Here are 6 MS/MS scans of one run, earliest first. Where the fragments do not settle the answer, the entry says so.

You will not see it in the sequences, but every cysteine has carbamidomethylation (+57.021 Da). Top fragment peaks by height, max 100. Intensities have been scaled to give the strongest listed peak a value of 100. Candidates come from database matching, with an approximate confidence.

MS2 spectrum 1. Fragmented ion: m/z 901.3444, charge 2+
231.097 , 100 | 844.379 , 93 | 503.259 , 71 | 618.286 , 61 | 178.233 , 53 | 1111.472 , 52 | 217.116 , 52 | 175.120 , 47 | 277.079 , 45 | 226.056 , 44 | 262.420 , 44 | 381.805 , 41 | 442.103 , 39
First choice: TEADSTS(ph)EGPEDEAQR, weak / TEADS(ph)TSEGPEDEAQR, very weak / TEADST(ph)SEGPEDEAQR, very weak
Species: Mus musculus
Peaks accounted for (first sequence):
m/z 175.120: y(1)
m/z 231.097: b(2)
m/z 503.259: y(4)
m/z 618.286: y(5)
m/z 844.379: y(7)

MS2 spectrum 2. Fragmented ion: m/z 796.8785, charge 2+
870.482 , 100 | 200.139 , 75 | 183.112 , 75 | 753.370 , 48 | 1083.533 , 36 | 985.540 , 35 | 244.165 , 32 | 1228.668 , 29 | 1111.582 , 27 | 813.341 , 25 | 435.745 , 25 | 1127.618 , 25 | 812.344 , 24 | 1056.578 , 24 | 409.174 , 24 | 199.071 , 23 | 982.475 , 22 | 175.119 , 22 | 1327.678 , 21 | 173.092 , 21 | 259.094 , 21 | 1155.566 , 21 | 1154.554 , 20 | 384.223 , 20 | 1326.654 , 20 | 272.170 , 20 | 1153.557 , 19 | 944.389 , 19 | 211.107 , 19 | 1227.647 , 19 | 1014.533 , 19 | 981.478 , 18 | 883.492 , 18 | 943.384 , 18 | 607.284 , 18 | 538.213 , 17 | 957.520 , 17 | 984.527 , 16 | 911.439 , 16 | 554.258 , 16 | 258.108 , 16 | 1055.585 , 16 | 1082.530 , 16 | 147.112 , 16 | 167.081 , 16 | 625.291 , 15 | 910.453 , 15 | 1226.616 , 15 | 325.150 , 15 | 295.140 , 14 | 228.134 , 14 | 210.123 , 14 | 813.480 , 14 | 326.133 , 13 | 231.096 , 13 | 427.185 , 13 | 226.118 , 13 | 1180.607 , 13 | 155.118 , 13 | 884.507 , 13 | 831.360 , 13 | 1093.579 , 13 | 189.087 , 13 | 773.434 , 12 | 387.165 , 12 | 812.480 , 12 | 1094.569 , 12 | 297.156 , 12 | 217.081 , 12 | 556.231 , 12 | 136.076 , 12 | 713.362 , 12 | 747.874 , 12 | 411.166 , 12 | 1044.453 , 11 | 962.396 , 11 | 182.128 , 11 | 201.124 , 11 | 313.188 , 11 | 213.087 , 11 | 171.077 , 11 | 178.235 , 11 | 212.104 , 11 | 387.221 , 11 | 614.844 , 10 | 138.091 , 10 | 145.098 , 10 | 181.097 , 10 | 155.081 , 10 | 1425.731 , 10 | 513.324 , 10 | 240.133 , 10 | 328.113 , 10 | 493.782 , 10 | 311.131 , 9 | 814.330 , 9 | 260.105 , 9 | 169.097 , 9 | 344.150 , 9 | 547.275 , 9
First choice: AGSVS(ph)PGSPPYLQPR, strong
Modifications: phosphorylation on S5; Molecular formula: C67H106N19O24P; Mass error: +1.8 ppm; Species: Mus musculus; Order not shown by the fragments: A1-S5, P10-Y11, L12-Q13
Peaks accounted for:
m/z 136.076: Imm-Y
m/z 175.119: y(1)
m/z 272.170: y(2)
m/z 297.156: b(4)-H2O
m/z 435.745: y(7)^2
m/z 513.324: y(4)
m/z 625.291: b(8)-H3PO4
m/z 747.874: p-H3PO4^2
m/z 773.434: y(6)
m/z 870.482: y(7)
m/z 957.520: y(8)
m/z 982.475: b(11)-H3PO4
m/z 1014.533: y(9)
m/z 1093.579: y(10)-H2O
m/z 1094.569: y(10)-NH3
m/z 1111.582: y(10)
m/z 1180.607: y(11)-H3PO4

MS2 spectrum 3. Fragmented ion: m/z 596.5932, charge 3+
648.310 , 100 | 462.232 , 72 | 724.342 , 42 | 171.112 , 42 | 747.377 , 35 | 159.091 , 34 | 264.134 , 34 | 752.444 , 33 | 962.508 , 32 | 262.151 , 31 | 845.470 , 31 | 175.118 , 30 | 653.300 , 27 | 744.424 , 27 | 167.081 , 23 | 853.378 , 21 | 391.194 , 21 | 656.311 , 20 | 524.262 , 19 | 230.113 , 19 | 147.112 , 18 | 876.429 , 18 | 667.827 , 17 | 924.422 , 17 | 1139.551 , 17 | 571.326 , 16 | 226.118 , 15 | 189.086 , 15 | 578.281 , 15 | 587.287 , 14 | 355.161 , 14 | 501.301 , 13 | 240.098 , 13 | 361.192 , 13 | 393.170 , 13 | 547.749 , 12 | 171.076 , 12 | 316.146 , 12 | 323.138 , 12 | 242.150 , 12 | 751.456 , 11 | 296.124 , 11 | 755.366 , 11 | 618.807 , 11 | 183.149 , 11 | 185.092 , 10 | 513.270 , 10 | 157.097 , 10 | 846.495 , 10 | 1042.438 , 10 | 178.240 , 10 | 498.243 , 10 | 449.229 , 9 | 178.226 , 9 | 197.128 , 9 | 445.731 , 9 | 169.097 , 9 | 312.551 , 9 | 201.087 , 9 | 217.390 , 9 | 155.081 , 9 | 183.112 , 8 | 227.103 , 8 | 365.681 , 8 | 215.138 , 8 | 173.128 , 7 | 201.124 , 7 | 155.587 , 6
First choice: VAAPSSS(ph)PSAEAEYWR, moderate / VAAPSSSPS(ph)AEAEYWR, very weak / VAAPSS(ph)SPSAEAEYWR, very weak / VAAPS(ph)SSPSAEAEYWR, very weak
Species: Mus musculus
Peaks accounted for (first sequence):
m/z 159.091: Imm-W
m/z 171.112: b(2)
m/z 175.118: y(1)
m/z 242.150: b(3)
m/z 361.192: y(2)
m/z 513.270: b(6)
m/z 524.262: y(3)
m/z 653.300: y(4)
m/z 724.342: y(5)
m/z 853.378: y(6)
m/z 924.422: y(7)

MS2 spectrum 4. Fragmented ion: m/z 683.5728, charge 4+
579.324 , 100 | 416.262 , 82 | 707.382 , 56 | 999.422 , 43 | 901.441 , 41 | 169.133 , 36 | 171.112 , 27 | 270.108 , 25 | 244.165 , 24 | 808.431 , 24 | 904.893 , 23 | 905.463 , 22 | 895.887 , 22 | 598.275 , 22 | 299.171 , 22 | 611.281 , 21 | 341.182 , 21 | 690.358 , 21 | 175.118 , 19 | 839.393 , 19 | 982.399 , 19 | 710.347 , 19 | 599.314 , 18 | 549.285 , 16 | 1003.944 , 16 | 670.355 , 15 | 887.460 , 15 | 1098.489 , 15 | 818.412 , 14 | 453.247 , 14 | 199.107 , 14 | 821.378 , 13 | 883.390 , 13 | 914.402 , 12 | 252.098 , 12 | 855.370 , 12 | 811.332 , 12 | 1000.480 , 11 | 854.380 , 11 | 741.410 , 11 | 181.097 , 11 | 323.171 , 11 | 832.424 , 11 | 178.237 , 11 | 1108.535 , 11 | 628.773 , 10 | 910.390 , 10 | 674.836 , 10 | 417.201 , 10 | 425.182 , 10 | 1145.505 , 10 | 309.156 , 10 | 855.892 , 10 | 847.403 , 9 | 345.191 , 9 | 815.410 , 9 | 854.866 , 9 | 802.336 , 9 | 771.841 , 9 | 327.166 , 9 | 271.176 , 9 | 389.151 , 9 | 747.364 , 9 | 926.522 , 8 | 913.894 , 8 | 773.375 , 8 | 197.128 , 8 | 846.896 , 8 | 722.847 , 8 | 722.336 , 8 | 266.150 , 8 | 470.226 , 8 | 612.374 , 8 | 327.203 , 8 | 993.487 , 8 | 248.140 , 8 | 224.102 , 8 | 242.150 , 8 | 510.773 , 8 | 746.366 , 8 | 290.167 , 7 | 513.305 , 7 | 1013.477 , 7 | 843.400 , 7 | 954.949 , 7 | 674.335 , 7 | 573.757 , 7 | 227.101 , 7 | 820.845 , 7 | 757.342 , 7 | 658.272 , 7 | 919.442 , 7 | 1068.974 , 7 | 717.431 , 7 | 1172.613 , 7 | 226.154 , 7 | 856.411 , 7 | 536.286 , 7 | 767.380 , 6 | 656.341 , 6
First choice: GLQFGSSFQRHS(ph)EPSTPTQYGALR, weak / GLQFGS(ph)SFQRHSEPSTPTQYGALR, very weak / GLQFGSS(ph)FQRHSEPSTPTQYGALR, very weak / GLQFGSSFQRHSEPS(ph)TPTQYGALR, very weak
Species: Mus musculus
Peaks accounted for (first sequence):
m/z 171.112: b(2)
m/z 175.118: y(1)
m/z 242.150: int. GAL
m/z 271.176: a(3)
m/z 290.167: y(5)^2
m/z 299.171: b(3)
m/z 309.156: int. PTQ-H2O
m/z 327.166: int. PTQ
m/z 416.262: y(4)
m/z 453.247: y(8)^2
m/z 579.324: y(5)
m/z 690.358: y(6)-NH3
m/z 707.382: y(6)
m/z 722.336: b(13)-H3PO4^2
m/z 808.431: y(7)
m/z 811.332: b(14)-NH3^2
m/z 854.380: y(22)^3
m/z 854.866: b(15)-NH3^2
m/z 855.370: b(15)-NH3^2 13C
m/z 887.460: y(8)-H2O
m/z 904.893: b(16)-H2O^2
m/z 905.463: y(16)-H3PO4^2
m/z 913.894: b(16)^2
m/z 914.402: b(16)^2 13C
m/z 1003.944: b(18)-H2O^2
m/z 1172.613: y(11)-H2O

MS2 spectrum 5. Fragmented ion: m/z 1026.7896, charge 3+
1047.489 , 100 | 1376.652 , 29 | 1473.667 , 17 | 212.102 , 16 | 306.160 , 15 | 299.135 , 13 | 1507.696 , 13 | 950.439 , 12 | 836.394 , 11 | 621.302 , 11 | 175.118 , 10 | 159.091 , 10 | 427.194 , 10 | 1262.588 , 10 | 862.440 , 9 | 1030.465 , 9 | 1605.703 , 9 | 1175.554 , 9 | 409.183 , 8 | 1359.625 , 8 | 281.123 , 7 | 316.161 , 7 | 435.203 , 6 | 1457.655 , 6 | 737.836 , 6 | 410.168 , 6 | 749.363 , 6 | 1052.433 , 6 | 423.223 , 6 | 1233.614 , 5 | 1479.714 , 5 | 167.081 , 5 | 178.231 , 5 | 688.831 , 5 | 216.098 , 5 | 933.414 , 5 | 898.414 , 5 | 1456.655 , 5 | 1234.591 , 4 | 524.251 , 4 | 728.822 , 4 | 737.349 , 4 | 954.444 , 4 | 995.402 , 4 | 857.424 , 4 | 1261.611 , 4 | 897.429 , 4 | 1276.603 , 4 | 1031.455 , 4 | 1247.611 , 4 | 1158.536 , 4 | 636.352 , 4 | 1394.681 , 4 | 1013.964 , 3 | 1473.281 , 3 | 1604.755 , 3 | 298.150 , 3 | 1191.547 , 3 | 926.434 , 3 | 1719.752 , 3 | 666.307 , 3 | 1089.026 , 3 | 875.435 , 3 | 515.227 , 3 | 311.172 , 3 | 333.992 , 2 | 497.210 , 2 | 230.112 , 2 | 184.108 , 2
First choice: TGTWS(ph)PERGPPIDMPNSQPNSQSVEMR, moderate / TGT(ph)WSPERGPPIDMPNSQPNSQSVEMR, very weak / T(ph)GTWSPERGPPIDMPNSQPNSQSVEMR, very weak
Peaks accounted for (first sequence):
m/z 159.091: Imm-W
m/z 175.118: y(1)
m/z 184.108: int. PN-CO
m/z 212.102: int. PN
m/z 216.098: int. SQ
m/z 281.123: int. PNS-H2O
m/z 299.135: int. PNS
m/z 306.160: y(2)
m/z 423.223: int. PPID
m/z 427.194: int. PNSQ
m/z 435.203: y(3)
m/z 515.227: b(5)-H3PO4
m/z 524.251: y(9)^2
m/z 621.302: y(5)
m/z 688.831: b(13)-H3PO4^2
m/z 728.822: b(13)-H2O^2
m/z 737.349: y(13)^2
m/z 737.836: b(13)^2
m/z 749.363: y(6)
m/z 836.394: y(7)
m/z 897.429: b(8)-H3PO4
m/z 933.414: y(8)-NH3
m/z 950.439: y(8)
m/z 954.444: b(9)-H3PO4
m/z 995.402: b(8)
m/z 1013.964: y(18)^2
m/z 1030.465: y(9)-NH3
m/z 1047.489: y(9)
m/z 1052.433: b(9)
m/z 1158.536: y(10)-NH3
m/z 1175.554: y(10)
m/z 1261.611: b(12)-H3PO4
m/z 1262.588: y(11)
m/z 1359.625: b(12)
m/z 1376.652: b(13)-H3PO4
m/z 1456.655: y(13)-NH3
m/z 1457.655: y(13)-NH3 13C
m/z 1473.667: y(13)
m/z 1507.696: b(14)-H3PO4
m/z 1604.755: b(15)-H3PO4
m/z 1605.703: b(14)
m/z 1719.752: y(15)

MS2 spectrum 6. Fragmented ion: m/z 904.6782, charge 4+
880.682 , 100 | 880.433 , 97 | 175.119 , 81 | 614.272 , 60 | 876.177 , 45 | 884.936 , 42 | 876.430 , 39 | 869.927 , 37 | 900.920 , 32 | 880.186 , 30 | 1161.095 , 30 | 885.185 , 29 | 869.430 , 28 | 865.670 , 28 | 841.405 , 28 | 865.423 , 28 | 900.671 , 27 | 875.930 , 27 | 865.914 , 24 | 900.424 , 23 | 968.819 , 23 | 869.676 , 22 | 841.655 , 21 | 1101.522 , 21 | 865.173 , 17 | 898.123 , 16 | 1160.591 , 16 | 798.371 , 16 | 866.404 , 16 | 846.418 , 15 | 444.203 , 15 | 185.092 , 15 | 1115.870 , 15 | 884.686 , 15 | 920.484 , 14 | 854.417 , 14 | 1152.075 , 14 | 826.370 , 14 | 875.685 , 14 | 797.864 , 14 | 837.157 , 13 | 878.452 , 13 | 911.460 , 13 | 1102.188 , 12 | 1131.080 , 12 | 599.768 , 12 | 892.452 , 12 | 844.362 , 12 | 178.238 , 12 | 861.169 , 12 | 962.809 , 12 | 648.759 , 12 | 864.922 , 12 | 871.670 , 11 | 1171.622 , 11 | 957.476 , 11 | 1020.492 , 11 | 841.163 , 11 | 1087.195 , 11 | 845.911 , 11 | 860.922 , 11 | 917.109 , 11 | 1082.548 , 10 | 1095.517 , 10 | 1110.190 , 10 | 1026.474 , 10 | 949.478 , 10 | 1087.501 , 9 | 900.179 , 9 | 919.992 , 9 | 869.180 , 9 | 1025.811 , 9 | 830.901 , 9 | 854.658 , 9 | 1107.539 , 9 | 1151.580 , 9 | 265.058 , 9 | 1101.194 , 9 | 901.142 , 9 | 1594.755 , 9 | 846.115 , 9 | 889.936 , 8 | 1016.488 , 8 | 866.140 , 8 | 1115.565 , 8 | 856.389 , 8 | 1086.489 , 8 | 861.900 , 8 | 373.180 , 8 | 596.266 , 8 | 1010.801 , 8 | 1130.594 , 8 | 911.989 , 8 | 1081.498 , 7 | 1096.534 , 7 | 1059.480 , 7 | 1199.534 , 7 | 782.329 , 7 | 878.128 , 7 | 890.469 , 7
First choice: (ac)-MNRTSPDS(ph)ERPPASEPVWERPWSVEEIRR, weak / (ac)-MNRTS(ph)PDSERPPASEPVWERPWSVEEIRR, very weak / (ac)-MNRT(ph)SPDSERPPASEPVWERPWSVEEIRR, very weak
Species: Mus musculus
Peaks accounted for (first sequence):
m/z 175.119: y(1)
m/z 444.203: b(3)
m/z 599.768: b(10)-H3PO4^2
m/z 614.272: b(5)-H2O
m/z 648.759: b(10)^2
m/z 844.362: b(7)
m/z 880.186: p-H3PO4^4
m/z 880.433: p-H3PO4^4 13C
m/z 880.682: p-H3PO4^4 13C2
m/z 900.179: p-H2O^4
m/z 900.424: p-NH3^4
m/z 900.671: p-NH3^4 13C
m/z 900.920: p-NH3^4 13C2
m/z 911.460: y(14)-NH3^2
m/z 919.992: y(14)^2
m/z 1110.190: y(27)^3
m/z 1151.580: y(19)-H2O^2
m/z 1152.075: y(19)-NH3^2
m/z 1160.591: y(19)^2
m/z 1161.095: y(19)^2 13C
m/z 1171.622: y(9)

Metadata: The sample was prepared from Mus musculus. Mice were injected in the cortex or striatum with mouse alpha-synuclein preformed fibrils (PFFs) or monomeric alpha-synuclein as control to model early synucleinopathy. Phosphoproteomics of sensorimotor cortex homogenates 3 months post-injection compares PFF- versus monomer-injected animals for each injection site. The sample: strain: C57; material: sensorimotor cortex homogenate; treatment: alpha-synuclein preformed fibrils; time: 3 months post-injection; extract: phosphopeptide enrichment (PolyMAC). Protein cleavage by trypsin. The instrument in this experiment was Orbitrap Fusion Lumos; ions were fragmented by HCD.